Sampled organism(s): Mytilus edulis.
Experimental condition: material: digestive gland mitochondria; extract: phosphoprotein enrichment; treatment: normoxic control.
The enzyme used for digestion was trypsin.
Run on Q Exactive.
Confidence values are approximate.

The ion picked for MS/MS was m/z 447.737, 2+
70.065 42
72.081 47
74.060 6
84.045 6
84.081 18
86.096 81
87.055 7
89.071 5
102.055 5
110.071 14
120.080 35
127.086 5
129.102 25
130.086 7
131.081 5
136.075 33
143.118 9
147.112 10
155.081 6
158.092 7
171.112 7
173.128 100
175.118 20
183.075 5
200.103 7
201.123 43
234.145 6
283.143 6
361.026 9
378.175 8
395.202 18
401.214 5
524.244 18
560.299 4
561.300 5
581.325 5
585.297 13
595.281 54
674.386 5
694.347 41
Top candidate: SLVAEYGR
Reliability: 99%
Runners-up: -
Molecular formula: C39H63N11O13
Calculated mass: 893.4607 Da
Cleavages seen: 5 of 7
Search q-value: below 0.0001
From protein: lysophospholipase (MEDL_19568, A0A8S3REG6)
Taxon: Mytilus edulis
Peaks accounted for: 72.081 -> imm(V), 84.045 -> imm(E-18), 86.096 -> imm(L/I), 102.055 -> imm(E), 136.075 -> imm(Y), 143.118 -> internal VA-28, 158.092 -> y1-17, 171.112 -> internal VA, 173.128 -> a2, 175.118 -> y1, 201.123 -> b2, 378.175 -> y3-17, 395.202 -> y3, 524.244 -> y4, 595.281 -> y5, 694.347 -> y6